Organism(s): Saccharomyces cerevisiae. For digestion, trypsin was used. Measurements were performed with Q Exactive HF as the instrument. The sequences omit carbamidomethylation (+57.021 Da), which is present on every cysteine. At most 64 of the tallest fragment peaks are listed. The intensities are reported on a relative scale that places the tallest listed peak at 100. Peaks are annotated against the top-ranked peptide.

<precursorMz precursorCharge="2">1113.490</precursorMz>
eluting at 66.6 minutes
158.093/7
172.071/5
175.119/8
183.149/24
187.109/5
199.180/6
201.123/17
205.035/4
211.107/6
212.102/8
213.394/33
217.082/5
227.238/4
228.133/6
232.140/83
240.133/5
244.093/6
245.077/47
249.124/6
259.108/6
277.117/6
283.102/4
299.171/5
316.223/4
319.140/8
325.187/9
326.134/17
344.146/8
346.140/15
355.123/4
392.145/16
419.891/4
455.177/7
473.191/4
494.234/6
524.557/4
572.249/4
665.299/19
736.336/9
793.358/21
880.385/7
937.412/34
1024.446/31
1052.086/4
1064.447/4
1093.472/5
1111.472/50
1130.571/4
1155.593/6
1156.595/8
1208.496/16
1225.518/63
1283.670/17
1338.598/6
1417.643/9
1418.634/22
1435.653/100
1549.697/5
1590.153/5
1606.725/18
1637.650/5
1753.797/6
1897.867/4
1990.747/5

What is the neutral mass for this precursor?
2224.965 Da, which is the difference m/z − 1.00728 multiplied by 2.

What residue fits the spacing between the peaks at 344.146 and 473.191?
The gap equals 129.045 and corresponds to glutamate (E), which has a residue mass of 129.043.

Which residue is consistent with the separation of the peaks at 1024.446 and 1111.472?
The gap equals 87.026 and corresponds to serine (S), which has a residue mass of 87.032.

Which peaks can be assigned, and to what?
y1 (175.12) | y2 (232.14) | y4 (494.23) | y6 (665.30) | y7 (736.34) | y8 (793.36) | y9 (880.39) | y10 (937.41) | y11 (1024.45) | y12 (1111.47) | y13 (1225.52) | y14 (1338.60) | y15 (1435.65) | y16 (1549.70) | y17 (1606.73) | y18 (1753.80) | b3 (344.15) | b4 (473.19) | y1-NH3 (158.09) | y12-H2O (1093.47) | y13-NH3 (1208.50) | y15-H2O (1417.64) | y15-NH3 (1418.63) | b2-H2O (211.11) | b3-H2O (326.13) | b4-H2O (455.18) | a2 (201.12) | GN internal (172.07) | NP internal (212.10) | DE-CO internal (217.08) | IN internal (228.13) | DE internal (245.08) | EF-CO internal (249.12) | EF-H2O internal (259.11) | EF internal (277.12) | FGN internal (319.14) | NPI internal (325.19) | DEF internal (392.15)

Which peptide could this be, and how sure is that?
EVDEFGNPINSSGSGAGNFDGR (prob. 0.99)